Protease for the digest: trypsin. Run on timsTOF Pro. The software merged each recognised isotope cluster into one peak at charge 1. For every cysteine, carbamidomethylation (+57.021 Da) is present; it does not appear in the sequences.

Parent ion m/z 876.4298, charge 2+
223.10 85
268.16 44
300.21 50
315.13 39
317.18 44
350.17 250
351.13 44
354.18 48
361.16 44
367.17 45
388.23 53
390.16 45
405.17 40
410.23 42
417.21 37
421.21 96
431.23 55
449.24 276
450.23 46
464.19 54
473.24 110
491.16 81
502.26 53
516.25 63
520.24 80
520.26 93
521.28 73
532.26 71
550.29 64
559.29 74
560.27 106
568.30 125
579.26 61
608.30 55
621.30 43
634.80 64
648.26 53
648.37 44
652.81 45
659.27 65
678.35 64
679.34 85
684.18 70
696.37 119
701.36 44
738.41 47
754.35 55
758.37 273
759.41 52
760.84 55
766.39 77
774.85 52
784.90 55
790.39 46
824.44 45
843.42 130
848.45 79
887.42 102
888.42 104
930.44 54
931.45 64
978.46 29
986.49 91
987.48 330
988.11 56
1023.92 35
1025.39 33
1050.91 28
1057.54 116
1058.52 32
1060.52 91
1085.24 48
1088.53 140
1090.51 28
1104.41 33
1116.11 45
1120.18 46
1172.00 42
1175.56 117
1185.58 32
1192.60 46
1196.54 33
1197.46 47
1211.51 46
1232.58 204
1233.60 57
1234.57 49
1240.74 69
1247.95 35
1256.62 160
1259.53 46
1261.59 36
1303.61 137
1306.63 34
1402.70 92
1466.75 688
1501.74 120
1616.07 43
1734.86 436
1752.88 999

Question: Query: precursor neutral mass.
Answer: 1750.845 Da, i.e. (m/z − 1.00728) × 2.

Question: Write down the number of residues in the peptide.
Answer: Length: 17 residues.

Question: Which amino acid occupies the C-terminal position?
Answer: Lysine (K).

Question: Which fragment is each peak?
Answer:
- 350.17: b3
- 431.23: b4-H2O
- 449.24: b4
- 473.24: y3
- 502.26: b5-H2O
- 559.29: b6-H2O
- 560.27: y4
- 843.42: y7
- 930.44: y8
- 987.48: y9
- 1088.53: y10
- 1175.56: y11
- 1192.60: b13
- 1232.58: y12
- 1261.59: b14-H2O
- 1303.61: y13
- 1402.70: y14
- 1501.74: y15

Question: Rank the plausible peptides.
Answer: SYVVAGSTGSPSVSYYK - almost certain

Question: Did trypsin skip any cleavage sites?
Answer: No site was missed.

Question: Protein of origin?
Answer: Phosphoinositide 3-kinase regulatory subunit 4 (Pik3r4, Q8VD65), residues 1276 to 1292.